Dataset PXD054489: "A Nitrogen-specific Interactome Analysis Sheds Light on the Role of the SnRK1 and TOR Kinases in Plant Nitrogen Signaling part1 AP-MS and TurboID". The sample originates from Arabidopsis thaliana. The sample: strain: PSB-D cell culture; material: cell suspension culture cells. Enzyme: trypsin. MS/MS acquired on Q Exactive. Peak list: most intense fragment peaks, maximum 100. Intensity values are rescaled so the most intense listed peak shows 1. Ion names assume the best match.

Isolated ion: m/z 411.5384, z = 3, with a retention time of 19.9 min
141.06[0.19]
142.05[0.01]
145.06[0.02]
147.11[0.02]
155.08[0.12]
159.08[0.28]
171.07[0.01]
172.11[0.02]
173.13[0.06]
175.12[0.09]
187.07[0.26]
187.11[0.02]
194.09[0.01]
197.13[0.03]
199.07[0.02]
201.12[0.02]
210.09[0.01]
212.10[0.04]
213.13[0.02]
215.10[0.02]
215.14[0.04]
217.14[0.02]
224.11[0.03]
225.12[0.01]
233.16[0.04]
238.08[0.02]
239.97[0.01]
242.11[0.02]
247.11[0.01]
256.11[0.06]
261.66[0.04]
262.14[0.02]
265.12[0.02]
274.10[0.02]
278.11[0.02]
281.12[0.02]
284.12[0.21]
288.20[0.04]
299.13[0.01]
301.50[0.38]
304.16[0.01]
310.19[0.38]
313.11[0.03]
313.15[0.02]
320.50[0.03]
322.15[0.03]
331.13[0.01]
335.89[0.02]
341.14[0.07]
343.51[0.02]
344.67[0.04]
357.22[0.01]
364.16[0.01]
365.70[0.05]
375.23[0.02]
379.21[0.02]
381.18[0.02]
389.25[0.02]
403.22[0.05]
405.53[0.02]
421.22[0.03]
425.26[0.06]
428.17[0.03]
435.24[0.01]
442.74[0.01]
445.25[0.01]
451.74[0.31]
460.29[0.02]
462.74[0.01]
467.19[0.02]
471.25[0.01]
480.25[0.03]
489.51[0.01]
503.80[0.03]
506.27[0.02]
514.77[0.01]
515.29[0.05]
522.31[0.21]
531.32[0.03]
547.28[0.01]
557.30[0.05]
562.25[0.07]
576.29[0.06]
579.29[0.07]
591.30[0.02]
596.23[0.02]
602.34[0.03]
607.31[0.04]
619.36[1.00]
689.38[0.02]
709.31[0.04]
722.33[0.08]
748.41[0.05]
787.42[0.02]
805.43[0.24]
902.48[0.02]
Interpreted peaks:
internal-SG	145.06
internal-GP	155.08
a2	159.08
y1	175.12
b2	187.07
internal-GPG	212.10
y3^2	213.13
internal-SGP	242.11
y4^2	261.66
b3	274.10
internal-PGE	284.12
y2	288.20
internal-SGPG	299.13
y5^2	310.19
b4-H2O	313.11
y9^3	320.50
b4	331.13
internal-GPGE	341.14
y6-H2O^2	365.70
internal-PGEP	381.18
y7^2	403.22
p-H2O^3	405.53
y3	425.26
b5	428.17
y8-H2O^2	442.74
internal-PPHL	445.25
y8^2	451.74
b6-H2O	467.19
y9-H2O^2	471.25
y9^2	480.25
y4	522.31
y11-H2O^2	579.29
b7-H2O	596.23
y5-NH3	602.34
y5	619.36
y6	748.41
y7-H2O	787.42
y7	805.43
y8	902.48
Hits: {"GESGPGEPPHLR": "99%"}
Modifications: none; Formula: C52H81N17O18; Theoretical neutral mass: 1231.5945 Da; Share of listed intensity explained: 66%; Bond coverage: 10 of 11; Neutral mass: 1231.593 Da; Order not fixed by the main ion series: G1-E2